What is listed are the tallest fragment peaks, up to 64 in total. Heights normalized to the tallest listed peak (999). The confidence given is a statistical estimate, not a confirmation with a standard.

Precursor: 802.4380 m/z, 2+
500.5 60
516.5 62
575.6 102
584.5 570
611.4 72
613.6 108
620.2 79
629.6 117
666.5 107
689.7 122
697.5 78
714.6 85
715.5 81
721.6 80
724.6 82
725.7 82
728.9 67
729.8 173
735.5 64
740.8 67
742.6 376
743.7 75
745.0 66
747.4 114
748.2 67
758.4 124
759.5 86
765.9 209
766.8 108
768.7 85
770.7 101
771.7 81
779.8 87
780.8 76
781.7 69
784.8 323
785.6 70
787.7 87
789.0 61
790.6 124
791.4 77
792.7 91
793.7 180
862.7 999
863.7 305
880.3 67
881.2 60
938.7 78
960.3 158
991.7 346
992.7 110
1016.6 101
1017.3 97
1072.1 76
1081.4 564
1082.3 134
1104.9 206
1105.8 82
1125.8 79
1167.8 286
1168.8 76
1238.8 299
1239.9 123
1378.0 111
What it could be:
1. LISGELEPVSGTVFR (99%)
PTMs: none; Monoisotopic mass: 1602.8617 Da; Precursor error: -0.2 ppm; Cleavages seen: 6 of 14; Measured neutral mass: 1602.861 Da; Residues whose order the peaks leave open: S3-E5, S10-R15
Assignments: b5 = 500.5, b6 = 613.6, y6 = 666.5, y13 2+ = 689.7, b7-H2O = 724.6, b7 = 742.6, b7 M+1 = 743.7, y7 = 765.9, y7 M+1 = 766.8, parent-H2O 2+ = 793.7, y8 = 862.7, y8 M+1 = 863.7, b9 = 938.7, y9 = 991.7, y9 M+1 = 992.7, y10 = 1104.9, y10 M+1 = 1105.8, y13 = 1378.0

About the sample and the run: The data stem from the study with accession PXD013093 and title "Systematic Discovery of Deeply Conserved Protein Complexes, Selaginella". Organism: Selaginella moellendorffii. Sample conditions: run type: fraction series; material: green tissue; extract: native protein extract, size exclusion chromatography; fraction: SEC fraction 20. The proteins had been digested by trypsin. Measurements were performed with Orbitrap Fusion Lumos as the instrument. MS2 resolution: low (0.5 m/z tolerance).